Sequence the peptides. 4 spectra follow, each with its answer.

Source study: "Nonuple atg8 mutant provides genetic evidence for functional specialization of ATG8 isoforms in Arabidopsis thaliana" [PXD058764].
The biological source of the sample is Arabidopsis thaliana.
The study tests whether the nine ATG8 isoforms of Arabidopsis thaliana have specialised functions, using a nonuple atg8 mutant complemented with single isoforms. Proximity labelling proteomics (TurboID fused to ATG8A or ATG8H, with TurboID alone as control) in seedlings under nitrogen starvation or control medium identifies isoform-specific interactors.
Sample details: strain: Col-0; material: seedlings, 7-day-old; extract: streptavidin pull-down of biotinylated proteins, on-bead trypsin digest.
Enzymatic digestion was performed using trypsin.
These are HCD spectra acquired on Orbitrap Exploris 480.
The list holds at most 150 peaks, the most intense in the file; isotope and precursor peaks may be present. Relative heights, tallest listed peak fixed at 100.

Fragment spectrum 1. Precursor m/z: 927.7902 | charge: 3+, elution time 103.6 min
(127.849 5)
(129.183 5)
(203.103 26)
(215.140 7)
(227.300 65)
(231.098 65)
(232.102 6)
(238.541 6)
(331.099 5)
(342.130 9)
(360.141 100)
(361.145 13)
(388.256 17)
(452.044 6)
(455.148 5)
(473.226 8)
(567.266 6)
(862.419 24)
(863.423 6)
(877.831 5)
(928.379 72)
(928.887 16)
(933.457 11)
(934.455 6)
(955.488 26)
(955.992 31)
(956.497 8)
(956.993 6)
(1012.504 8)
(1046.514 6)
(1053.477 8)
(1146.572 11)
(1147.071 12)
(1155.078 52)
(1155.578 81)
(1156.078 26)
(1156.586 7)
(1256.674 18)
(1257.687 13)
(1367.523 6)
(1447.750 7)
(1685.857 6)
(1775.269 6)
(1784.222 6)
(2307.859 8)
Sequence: TEEIPTSNPGAFGSHPLLAPC[Methylthio]LDGLAK (confidence 90%)
PTMs: methylthio (MMTS) blocking on C21
Theoretical neutral mass: 2780.3513 Da
Precursor error: -0.9 ppm
Intensity explained: 70%
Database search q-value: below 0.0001
Annotated peaks:
a2: 203.10
b2: 231.10
b2 iso1: 232.10
b3-18: 342.13
b3: 360.14
b3 iso1: 361.15
y4: 388.26
b4: 473.23
y8: 862.42
y8 iso1: 863.42
y9: 933.46
y9 iso1: 934.46
y19(2+): 955.49
y19(2+) iso1: 955.99
y19(2+) iso2: 956.50
y19(2+) iso3: 956.99
y20(2+): 1012.50
y23-17(2+): 1146.57
y23-17(2+) iso1: 1147.07
y23(2+): 1155.08
y23(2+) iso1: 1155.58
y23(2+) iso2: 1156.08
y23(2+) iso3: 1156.59
y12: 1256.67
y12 iso1: 1257.69

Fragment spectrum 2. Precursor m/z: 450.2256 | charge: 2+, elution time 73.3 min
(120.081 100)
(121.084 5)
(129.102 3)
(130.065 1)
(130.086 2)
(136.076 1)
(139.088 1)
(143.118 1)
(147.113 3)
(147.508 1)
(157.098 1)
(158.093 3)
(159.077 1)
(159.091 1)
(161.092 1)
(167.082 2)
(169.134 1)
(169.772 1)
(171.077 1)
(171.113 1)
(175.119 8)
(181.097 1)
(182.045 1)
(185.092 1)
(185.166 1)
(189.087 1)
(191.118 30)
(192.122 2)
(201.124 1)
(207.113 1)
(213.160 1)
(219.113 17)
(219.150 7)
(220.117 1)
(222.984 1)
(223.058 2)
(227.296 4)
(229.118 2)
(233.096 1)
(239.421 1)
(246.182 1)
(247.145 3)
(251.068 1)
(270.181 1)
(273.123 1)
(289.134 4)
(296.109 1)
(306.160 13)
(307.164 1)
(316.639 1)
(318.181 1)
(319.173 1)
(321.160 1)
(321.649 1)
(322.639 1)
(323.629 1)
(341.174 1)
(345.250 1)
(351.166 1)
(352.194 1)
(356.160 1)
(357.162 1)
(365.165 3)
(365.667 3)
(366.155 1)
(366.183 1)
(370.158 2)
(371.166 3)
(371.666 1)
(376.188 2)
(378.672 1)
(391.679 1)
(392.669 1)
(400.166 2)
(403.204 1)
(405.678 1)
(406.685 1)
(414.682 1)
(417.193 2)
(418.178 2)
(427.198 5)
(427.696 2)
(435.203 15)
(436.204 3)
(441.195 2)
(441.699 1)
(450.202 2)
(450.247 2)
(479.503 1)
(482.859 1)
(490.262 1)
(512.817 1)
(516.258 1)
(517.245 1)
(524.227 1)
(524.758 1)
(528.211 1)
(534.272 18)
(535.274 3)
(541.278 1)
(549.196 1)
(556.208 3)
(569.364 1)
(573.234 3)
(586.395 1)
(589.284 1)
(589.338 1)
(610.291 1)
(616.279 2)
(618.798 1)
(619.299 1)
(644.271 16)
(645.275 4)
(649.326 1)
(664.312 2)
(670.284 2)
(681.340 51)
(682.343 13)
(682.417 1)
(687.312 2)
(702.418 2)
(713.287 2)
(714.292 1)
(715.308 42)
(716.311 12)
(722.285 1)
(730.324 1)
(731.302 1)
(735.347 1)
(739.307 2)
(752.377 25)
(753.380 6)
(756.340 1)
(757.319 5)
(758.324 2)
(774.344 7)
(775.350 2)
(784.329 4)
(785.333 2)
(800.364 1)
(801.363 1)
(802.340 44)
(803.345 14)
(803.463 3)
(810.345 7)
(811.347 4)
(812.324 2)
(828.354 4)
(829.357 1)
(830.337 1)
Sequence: FAFVEMR (confidence 99%)
PTMs: none
Theoretical neutral mass: 898.4371 Da
Precursor error: -0.5 ppm
Intensity explained: 54%
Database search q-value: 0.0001
Annotated peaks:
F immonium: 120.08
F immonium iso1: 121.08
y1-17: 158.09
y1: 175.12
a2: 191.12
a2 iso1: 192.12
int. VE-28: 201.12
b2: 219.11
int. FV-28: 219.15
b2 iso1: 220.12
int. VE: 229.12
int. FV: 247.15
y2-17: 289.13
y2: 306.16
y2 iso1: 307.16
int. AFV: 318.18
y5(2+): 341.17
b3: 366.18
int. FVE: 376.19
y3-18: 417.19
y3-17: 418.18
y3: 435.20
y3 iso1: 436.20
y4-18: 516.26
y4-17: 517.25
y4: 534.27
y4 iso1: 535.27
y5-17: 664.31
y5: 681.34
y5 iso1: 682.34
y6-17: 735.35
y6: 752.38
y6 iso1: 753.38

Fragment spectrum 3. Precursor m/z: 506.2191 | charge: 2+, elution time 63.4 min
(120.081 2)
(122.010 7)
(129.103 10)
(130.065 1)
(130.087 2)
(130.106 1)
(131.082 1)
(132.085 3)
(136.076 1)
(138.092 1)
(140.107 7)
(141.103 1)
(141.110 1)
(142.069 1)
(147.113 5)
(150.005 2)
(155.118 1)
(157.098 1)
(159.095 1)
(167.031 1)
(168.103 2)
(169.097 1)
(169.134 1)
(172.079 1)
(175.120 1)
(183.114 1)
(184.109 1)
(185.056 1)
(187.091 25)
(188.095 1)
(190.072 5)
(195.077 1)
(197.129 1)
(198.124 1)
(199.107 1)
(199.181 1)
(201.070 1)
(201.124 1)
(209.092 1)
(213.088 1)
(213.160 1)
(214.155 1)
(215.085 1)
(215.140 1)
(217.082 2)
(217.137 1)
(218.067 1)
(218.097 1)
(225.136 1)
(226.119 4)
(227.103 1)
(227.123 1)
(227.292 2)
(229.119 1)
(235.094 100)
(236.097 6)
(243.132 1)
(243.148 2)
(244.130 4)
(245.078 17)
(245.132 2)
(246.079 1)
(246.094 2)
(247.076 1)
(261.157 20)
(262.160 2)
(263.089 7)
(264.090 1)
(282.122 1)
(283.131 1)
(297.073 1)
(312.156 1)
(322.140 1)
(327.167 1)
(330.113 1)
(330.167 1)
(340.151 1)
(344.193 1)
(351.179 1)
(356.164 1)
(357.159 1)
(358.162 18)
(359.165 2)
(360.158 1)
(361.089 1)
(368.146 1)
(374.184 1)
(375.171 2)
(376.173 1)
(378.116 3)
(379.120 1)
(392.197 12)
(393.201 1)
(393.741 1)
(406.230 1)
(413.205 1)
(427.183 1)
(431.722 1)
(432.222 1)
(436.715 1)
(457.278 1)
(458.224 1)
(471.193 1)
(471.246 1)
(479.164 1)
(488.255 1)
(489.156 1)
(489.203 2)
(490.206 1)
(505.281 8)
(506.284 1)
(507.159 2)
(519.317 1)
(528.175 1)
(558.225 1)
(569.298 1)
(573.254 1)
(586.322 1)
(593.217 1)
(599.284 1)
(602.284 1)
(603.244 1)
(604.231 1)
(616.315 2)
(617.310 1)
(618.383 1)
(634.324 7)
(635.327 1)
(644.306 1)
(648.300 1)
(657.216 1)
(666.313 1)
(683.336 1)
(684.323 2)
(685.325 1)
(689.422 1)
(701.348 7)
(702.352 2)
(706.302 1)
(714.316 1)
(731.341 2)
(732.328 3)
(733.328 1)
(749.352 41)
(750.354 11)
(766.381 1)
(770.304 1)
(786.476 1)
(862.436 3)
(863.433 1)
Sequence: C[Methylthio]IDELMNK (confidence 99%)
PTMs: methylthio (MMTS) blocking on C1
Theoretical neutral mass: 1010.4235 Da
Precursor error: +0.1 ppm
Intensity explained: 70%
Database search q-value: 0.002
Annotated peaks:
a1: 122.01
y1-18: 129.10
y1-17: 130.09
y1-18 iso1: 130.11
y1: 147.11
int. ID-28: 201.12
int. LM-28: 217.14
int. ID: 229.12
a2: 235.09
a2 iso1: 236.10
y2-18: 243.15
y2-17: 244.13
b2-18: 245.08
int. LM: 245.13
b2-18 iso1: 246.08
y2: 261.16
y2 iso1: 262.16
b2: 263.09
b2 iso1: 264.09
int. IDE-18: 340.15
int. IDE: 358.16
int. IDE iso1: 359.17
y3-18: 374.18
y3-17: 375.17
y3-17 iso1: 376.17
b3: 378.12
b3 iso1: 379.12
y3: 392.20
y3 iso1: 393.20
y7(2+): 431.72
int. IDEL: 471.25
y4-17: 488.26
int. DELM: 489.20
int. DELM iso1: 490.21
y5-18: 616.32
y5: 634.32
y5 iso1: 635.33
y6-18: 731.34
y6-17: 732.33
y6-17 iso1: 733.33
y6: 749.35
y6 iso1: 750.35
y7: 862.44
y7 iso1: 863.43

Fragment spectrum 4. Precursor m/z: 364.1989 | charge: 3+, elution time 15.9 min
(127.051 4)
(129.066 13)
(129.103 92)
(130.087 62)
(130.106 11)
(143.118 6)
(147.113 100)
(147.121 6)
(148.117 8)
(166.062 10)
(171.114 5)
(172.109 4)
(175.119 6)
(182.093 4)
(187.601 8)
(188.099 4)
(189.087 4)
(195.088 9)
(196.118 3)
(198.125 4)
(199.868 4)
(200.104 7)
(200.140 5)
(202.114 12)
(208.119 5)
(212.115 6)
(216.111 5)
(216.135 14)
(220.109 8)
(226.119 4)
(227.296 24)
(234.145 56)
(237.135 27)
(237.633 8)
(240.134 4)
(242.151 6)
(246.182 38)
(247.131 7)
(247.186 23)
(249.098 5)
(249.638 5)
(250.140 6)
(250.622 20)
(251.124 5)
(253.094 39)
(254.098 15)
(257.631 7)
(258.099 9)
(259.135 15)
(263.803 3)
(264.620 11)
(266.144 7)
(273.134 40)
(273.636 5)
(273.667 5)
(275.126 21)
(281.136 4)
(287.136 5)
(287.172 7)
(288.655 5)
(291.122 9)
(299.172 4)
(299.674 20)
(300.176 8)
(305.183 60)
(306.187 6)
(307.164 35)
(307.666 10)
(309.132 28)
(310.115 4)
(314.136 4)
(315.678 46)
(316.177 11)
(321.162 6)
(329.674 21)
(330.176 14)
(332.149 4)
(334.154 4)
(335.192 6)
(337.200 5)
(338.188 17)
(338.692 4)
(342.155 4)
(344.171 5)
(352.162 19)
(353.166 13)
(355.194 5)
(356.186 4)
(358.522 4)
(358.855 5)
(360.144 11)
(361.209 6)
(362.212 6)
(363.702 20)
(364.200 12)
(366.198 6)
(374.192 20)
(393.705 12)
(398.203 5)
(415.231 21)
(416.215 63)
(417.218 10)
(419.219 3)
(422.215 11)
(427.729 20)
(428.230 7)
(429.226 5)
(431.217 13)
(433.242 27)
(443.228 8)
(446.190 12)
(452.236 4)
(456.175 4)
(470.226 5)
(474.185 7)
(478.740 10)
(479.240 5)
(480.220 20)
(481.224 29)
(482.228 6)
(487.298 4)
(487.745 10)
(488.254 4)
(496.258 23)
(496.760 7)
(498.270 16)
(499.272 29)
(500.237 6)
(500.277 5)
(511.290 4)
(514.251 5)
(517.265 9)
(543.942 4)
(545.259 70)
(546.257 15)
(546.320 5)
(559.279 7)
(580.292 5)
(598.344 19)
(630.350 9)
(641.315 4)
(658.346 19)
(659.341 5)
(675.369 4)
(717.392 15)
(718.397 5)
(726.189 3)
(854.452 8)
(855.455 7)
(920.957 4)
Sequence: VHHGNIQASK (confidence 90%)
PTMs: none
Theoretical neutral mass: 1089.5679 Da
Precursor error: +6.3 ppm
Intensity explained: 56%
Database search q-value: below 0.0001
Annotated peaks:
y1-18: 129.10
y1-17: 130.09
y1-18 iso1: 130.11
y1: 147.11
y1 iso1: 148.12
int. QA-28: 172.11
b3(2+): 187.60
int. HG: 195.09
int. QA: 200.10
y4-18(2+): 208.12
b4(2+): 216.11
y2-18: 216.14
y2: 234.15
b2: 237.14
int. IQ: 242.15
int. HH-28: 247.13
b5-17(2+): 264.62
b5(2+): 273.13
b5(2+) iso1: 273.64
y5(2+): 273.67
int. HH: 275.13
int. QAS: 287.14
y3-18: 287.17
y3: 305.18
y3 iso1: 306.19
int. HGN: 309.13
b6-17(2+): 321.16
b6(2+): 329.67
b6(2+) iso1: 330.18
int. HHG: 332.15
b3-18: 356.19
precursor-17(3+): 358.52
precursor-17(3+) iso1: 358.86
precursor(3+): 364.20
b3: 374.19
b7(2+): 393.71
y4-18: 415.23
y4-17: 416.22
y4-17 iso1: 417.22
y8-17(2+): 419.22
int. HGNI: 422.22
y8(2+): 427.73
y8(2+) iso1: 428.23
b8(2+): 429.23
b4: 431.22
y4: 433.24
int. HHGN: 446.19
y9-17(2+): 487.75
y9(2+): 496.26
y9(2+) iso1: 496.76
a5: 517.27
b5: 545.26
b5 iso1: 546.26
a6: 630.35
b6-17: 641.32
b6: 658.35
y7: 717.39
y7 iso1: 718.40
y8: 854.45
y8 iso1: 855.46